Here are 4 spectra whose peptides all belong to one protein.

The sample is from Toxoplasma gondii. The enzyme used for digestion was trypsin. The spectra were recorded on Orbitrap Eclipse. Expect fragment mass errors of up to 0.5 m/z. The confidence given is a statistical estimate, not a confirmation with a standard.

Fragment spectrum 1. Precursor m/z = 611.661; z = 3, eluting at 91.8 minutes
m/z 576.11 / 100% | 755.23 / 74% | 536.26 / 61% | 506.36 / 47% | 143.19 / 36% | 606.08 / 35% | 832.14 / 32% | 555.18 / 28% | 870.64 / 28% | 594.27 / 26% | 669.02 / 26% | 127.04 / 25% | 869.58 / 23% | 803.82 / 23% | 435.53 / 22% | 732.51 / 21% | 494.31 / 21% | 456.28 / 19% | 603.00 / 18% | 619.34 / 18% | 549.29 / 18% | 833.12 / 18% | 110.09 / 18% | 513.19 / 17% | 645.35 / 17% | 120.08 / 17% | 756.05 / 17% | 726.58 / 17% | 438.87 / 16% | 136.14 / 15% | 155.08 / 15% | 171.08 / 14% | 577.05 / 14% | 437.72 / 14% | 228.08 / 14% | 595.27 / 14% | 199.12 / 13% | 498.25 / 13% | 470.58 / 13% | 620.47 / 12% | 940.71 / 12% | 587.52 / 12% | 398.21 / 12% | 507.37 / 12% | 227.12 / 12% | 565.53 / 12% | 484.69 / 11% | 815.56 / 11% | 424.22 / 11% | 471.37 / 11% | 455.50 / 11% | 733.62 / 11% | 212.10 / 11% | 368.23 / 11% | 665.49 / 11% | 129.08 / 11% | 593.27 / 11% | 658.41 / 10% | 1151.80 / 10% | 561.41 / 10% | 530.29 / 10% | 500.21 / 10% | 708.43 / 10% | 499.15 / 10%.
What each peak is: 506.36 -> y4, 619.34 -> y5, 732.51 -> y6, 869.58 -> y7, 435.53 -> y7++, 940.71 -> y8, 576.11 -> y10++, 669.02 -> y12++, 726.58 -> y13++, 755.23 -> y14++, 803.82 -> y15++, 536.26 -> y15+++, 832.14 -> y16++, 555.18 -> y16+++, 171.08 -> b2, 228.08 -> b3, 143.19 -> a2, 606.08 -> precursor-H2O+++, 110.09 -> imm. H, 120.08 -> imm. F, 507.37 -> y4 M+1, 733.62 -> y6 M+1
Peptide matches: {"GIGPGDADPLAHLLPFSR": 0.99}

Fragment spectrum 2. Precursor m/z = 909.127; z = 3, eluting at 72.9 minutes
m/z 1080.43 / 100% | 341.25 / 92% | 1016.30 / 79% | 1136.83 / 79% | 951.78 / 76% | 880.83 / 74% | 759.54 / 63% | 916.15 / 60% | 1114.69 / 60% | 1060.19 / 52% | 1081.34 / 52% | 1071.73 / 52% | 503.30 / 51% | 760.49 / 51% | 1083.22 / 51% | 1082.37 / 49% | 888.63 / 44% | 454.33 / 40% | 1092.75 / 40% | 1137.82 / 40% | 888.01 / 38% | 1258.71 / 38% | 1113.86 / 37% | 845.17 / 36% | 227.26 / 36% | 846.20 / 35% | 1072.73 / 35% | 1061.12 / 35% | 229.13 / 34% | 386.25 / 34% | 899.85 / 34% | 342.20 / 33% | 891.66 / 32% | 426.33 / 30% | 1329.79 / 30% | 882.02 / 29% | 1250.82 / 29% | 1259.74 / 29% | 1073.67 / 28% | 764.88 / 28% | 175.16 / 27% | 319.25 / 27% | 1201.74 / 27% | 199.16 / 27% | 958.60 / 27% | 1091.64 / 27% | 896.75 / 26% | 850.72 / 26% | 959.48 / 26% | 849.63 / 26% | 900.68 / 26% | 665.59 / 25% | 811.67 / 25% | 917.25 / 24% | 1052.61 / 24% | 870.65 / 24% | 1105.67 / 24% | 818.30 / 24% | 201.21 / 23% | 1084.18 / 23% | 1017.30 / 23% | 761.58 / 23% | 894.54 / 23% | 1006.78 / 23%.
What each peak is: 175.16 -> y1, 319.25 -> y3, 503.30 -> y5, 759.54 -> y8, 888.63 -> y9, 1201.74 -> y13, 1258.71 -> y14, 1329.79 -> y15, 665.59 -> y15++, 764.88 -> y18++, 845.17 -> y19++, 880.83 -> y20++, 916.15 -> y21++, 951.78 -> y22++, 1016.30 -> y23++, 1080.43 -> y24++, 1136.83 -> y25++, 227.26 -> b2, 341.25 -> b3, 454.33 -> b4, 199.16 -> a2, 1259.74 -> y14 M+1
Peptide matches: {"LLNLLQEAAAC[Carbamidomethyl]GAAAGGANAEGAKPSGSR": 0.99}

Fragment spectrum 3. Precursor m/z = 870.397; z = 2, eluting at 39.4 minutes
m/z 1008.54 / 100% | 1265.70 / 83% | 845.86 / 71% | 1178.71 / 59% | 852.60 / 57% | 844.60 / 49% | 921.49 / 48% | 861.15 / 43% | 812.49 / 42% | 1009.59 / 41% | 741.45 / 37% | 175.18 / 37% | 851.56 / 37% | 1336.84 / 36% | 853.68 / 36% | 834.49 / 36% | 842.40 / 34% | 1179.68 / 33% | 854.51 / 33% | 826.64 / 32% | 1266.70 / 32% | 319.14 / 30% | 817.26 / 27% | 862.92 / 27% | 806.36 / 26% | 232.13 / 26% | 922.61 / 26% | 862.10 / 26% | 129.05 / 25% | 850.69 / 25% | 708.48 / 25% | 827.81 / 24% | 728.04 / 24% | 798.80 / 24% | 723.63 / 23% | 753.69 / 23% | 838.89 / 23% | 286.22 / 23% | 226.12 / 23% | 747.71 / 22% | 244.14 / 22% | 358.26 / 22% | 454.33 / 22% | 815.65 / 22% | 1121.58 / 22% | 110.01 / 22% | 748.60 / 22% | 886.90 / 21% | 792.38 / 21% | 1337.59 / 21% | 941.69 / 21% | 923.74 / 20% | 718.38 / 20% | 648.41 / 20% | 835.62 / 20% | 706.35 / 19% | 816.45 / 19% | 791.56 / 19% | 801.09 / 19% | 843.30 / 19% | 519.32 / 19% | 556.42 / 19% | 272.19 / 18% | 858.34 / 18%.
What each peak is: 175.18 -> y1, 232.13 -> y2, 319.14 -> y3, 519.32 -> y5, 648.41 -> y6, 834.49 -> y8, 921.49 -> y9, 1008.54 -> y10, 1121.58 -> y11, 1178.71 -> y12, 1265.70 -> y13, 1336.84 -> y14, 244.14 -> b3, 226.12 -> b3-H2O, 861.15 -> precursor-H2O++, 835.62 -> y8 M+1, 922.61 -> y9 M+1, 1009.59 -> y10 M+1, 1179.68 -> y12 M+1, 1266.70 -> y13 M+1
Peptide matches: {"GSVC[Carbamidomethyl]ASGLSSGEESLSGR": 0.99}

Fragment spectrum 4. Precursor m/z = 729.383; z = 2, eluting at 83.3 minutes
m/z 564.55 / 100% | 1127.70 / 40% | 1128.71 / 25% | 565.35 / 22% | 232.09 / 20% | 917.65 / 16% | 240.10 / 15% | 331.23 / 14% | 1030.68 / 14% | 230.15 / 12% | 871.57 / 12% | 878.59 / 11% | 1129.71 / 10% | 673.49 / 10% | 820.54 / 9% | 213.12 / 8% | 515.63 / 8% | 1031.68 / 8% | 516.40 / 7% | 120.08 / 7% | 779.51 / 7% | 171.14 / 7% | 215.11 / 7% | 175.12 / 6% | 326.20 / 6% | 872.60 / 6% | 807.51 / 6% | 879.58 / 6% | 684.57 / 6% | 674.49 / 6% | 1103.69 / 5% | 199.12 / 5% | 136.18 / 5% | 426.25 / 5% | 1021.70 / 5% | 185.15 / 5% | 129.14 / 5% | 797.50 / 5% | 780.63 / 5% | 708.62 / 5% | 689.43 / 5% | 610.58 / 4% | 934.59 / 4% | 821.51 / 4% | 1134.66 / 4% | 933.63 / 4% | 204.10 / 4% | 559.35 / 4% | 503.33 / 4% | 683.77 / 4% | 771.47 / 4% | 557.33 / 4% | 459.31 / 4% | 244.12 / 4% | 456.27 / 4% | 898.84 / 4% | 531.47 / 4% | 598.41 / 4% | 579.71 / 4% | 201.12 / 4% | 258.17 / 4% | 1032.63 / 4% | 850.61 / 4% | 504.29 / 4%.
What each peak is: 175.12 -> y1, 503.33 -> y5, 673.49 -> y7, 820.54 -> y8, 933.63 -> y9, 1030.68 -> y10, 1127.70 -> y11, 564.55 -> y11++, 598.41 -> y6-H2O, 204.10 -> a2, 232.09 -> b2 or y2, 331.23 -> b3 or y3, 120.08 -> imm. F, 674.49 -> y7 M+1, 821.51 -> y8 M+1, 1031.68 -> y10 M+1, 1128.71 -> y11 M+1
Peptide matches: {"AC[Carbamidomethyl]VPPLFGLGDVGR": 0.99}

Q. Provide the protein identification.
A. Uncharacterized protein (TGME49_236560, S8EWA6).